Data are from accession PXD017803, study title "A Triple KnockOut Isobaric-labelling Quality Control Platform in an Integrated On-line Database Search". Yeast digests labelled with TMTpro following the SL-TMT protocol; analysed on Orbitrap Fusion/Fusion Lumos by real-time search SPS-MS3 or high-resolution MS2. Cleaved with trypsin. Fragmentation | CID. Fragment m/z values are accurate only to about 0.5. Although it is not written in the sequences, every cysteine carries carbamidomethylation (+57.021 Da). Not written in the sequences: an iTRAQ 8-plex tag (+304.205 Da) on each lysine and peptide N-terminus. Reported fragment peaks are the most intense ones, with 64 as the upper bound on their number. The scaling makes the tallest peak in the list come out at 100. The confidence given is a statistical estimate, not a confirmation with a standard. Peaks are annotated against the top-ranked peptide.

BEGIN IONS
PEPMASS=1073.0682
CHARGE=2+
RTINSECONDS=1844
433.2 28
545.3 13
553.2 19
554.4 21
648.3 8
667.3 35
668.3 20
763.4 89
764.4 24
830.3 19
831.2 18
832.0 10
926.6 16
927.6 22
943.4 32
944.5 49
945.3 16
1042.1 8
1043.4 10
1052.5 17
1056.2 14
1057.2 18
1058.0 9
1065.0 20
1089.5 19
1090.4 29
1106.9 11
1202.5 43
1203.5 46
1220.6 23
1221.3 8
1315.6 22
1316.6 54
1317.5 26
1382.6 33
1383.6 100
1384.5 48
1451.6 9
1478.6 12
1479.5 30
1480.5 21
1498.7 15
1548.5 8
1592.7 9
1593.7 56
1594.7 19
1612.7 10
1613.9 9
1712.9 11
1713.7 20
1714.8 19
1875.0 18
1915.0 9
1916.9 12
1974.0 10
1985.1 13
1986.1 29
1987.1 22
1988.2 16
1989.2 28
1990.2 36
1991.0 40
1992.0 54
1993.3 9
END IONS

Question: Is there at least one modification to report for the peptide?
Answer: The answer is no.

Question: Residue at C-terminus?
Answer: Arginine [R].

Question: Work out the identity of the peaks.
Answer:
763.4  b4
1202.5  b7
667.3  y6
1382.6  y11
943.4  y8
433.2  b1
764.4  b4 isotope
1315.6  b8
668.3  y6 isotope
830.3  y7
1089.5  b6
553.2  y5
1478.6  b9
1592.7  b10
648.3  b3

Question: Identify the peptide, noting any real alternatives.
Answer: QTNDYYILYNPALPR
Estimated confidence: 99%

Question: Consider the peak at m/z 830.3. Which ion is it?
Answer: That's y7 at m/z 830.3, in other words the last 7 residues (YNPALPR), charge 1+.

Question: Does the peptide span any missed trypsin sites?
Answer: Missed cleavages: none.

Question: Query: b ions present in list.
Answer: b1, b3, b4, b6, b7, b8, b9 and b10.

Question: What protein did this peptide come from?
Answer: General transcriptional corepressor TUP1 (TUP1, P16649), residues 317 to 331.